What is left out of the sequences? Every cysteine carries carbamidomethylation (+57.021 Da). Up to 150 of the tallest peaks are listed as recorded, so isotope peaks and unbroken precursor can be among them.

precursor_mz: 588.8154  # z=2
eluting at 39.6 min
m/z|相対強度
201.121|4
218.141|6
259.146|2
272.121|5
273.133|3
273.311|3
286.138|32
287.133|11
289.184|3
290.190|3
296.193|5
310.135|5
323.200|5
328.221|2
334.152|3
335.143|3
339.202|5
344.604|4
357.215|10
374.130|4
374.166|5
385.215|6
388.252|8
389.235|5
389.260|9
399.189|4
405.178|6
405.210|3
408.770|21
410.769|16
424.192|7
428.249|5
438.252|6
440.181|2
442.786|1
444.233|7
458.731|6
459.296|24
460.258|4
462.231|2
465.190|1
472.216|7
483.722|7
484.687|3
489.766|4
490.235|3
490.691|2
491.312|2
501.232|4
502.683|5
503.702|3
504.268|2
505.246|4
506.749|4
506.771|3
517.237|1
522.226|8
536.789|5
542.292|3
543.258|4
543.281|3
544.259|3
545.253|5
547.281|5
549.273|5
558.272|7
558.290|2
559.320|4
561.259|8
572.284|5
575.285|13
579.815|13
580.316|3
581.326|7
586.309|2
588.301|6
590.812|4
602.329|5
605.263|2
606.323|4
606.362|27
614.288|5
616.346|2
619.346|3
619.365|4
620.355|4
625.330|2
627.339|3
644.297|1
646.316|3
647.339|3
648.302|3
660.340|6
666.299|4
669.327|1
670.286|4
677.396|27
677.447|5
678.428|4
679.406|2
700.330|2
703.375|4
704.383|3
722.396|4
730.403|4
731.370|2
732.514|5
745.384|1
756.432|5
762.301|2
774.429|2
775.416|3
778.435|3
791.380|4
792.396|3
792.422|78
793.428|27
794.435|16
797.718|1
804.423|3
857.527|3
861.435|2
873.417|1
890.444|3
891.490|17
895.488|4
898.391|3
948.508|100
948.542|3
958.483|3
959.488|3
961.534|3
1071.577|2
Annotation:
289.184  y3 +AAK
388.252  y4 +V
459.296  y5 +A
606.362  y6 +F
677.396  y7 +A
339.202  y7^2
792.422  y8 +D
891.490  y9 +V
948.508  y10 +G
286.138  b3 +DLG
385.215  b4 +V
959.488  b10
700.330  b7-18
201.121  a2
357.215  a4
579.815  parent-18^2
272.121  internal GVD
405.178  internal DAFA
580.316  parent-18^2 M+1
793.428  y8 M+1
794.435  y8 M+2
Possible identities: {"DLGVDAFAVAAK": 0.99}
Chemical formula: C53H85N13O17
Calculated mass: 1175.6186 Da
Precursor error: -2.0 ppm
Matched intensity: 47%
Bonds covered: 9 of 11
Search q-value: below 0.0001
Protein match: M14 peptidase-family protein (CCNA_01036, A0A0H3C6B8)
Protein positions: 667-678
Precursor neutral mass: 1175.616 Da
Residues whose order the peaks leave open: D1-L2, A11-K12

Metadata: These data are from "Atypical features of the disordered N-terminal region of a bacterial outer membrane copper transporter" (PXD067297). The specimen is from Caulobacter vibrioides NA1000. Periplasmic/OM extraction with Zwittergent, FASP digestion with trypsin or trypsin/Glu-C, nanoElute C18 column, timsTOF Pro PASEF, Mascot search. The sample: strain: NA1000; medium: PYE. The proteins underwent trypsin digestion. Instrument = timsTOF Pro.